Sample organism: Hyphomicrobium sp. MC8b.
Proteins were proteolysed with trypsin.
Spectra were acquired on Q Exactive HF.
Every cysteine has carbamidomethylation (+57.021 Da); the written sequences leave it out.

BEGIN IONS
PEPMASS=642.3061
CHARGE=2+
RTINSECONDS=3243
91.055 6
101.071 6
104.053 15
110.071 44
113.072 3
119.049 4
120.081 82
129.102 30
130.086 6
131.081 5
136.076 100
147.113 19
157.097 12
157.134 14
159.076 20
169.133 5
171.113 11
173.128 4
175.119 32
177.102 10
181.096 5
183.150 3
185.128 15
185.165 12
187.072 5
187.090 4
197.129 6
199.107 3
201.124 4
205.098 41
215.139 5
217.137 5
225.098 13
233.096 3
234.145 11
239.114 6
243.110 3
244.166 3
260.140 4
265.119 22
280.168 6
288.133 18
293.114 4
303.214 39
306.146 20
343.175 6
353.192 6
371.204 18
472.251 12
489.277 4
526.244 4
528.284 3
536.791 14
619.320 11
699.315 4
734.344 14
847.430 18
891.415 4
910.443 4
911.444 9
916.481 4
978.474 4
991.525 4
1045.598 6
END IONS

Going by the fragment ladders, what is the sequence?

Precursor (2+) at m/z 642.3061: neutral mass 1282.598 Da.

y ions, from the C-terminus, starting at water plus a proton (19.018):
y1 147.113: +128.095 = K
y2 234.145: +87.032 = S
y3 371.204: +137.059 = H
y4 472.251: +101.047 = T
y5 619.320: +147.069 = F
y6 734.344: +115.024 = D
y7 847.430: +113.086 = L/I
y8 978.474: +131.044 = M
What is left from the last y ion to MH+: 305.13 = residues left unassigned

b series, reading in from the N-terminus, initial value a proton (1.007):
b2 205.098: +204.091 = a gap that fits F + G (order open)
b3 306.146: +101.048 = T

Combined: [204.091]TMLDFTHSK. These steps give only the mass of each gap. Any L could be I.

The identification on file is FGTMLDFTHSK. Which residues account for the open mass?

Gap 204.091 -> FG (204.090)
The peptide's calculated mass is 1282.602 Da.

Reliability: 0.99
Explained peaks: 104.05 is imm(M), 110.07 is imm(H), 120.08 is imm(F), 129.10 is y1-H2O, 130.09 is y1-NH3, 131.08 is internal GT-CO, 147.11 is y1, 159.08 is internal GT, 177.10 is a2, 205.10 is b2, 225.10 is internal HS, 233.10 is internal TM, 234.15 is y2, 239.11 is internal TH, 288.13 is b3-H2O, 306.15 is b3, 353.19 is y3-H2O, 371.20 is y3, 472.25 is y4, 619.32 is y5, 734.34 is y6, 847.43 is y7, 978.47 is y8